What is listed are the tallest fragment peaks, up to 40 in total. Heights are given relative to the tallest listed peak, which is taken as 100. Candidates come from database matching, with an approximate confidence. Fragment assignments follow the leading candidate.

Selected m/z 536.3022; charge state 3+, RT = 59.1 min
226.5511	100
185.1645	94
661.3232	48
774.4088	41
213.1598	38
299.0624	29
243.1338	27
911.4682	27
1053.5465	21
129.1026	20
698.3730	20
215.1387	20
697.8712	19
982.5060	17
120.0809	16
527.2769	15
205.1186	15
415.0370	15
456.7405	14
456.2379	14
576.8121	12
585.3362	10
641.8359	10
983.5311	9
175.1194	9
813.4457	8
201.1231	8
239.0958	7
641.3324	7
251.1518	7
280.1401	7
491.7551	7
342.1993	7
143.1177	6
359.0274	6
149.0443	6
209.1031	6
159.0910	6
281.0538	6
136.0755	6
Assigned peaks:
175.1194 → y1
185.1645 → a2
209.1031 → int AH
213.1598 → b2
215.1387 → int LE-CO
243.1338 → int LE
251.1518 → int HL
280.1401 → int AAH
342.1993 → int VLE
456.2379 → y8++
456.7405 → y8++ isotope
491.7551 → y9++
527.2769 → y10++
576.8121 → y11++
641.3324 → y12++
641.8359 → y12++ isotope
661.3232 → y6
697.8712 → y13++
698.3730 → y13++ isotope
774.4088 → y7
911.4682 → y8
982.5060 → y9
1053.5465 → y10
Hits: {"LVLEVAAHLGENSVR": "99%"}
PTMs: none
Formula: C70H119N21O22
Mass error: +0.6 ppm
From protein: ATP synthase subunit beta (FOMPIDRAFT_159522, S8FSB8)

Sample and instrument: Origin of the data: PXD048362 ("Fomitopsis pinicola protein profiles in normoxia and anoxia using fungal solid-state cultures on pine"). Sample source (organism): Fomitopsis pinicola. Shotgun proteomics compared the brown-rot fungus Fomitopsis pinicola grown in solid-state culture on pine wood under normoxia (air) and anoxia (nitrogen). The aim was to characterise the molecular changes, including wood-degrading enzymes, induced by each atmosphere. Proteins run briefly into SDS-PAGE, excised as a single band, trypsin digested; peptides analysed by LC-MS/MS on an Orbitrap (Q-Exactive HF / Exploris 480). Peptides were produced with trypsin as the protease. Run on Orbitrap Exploris 480.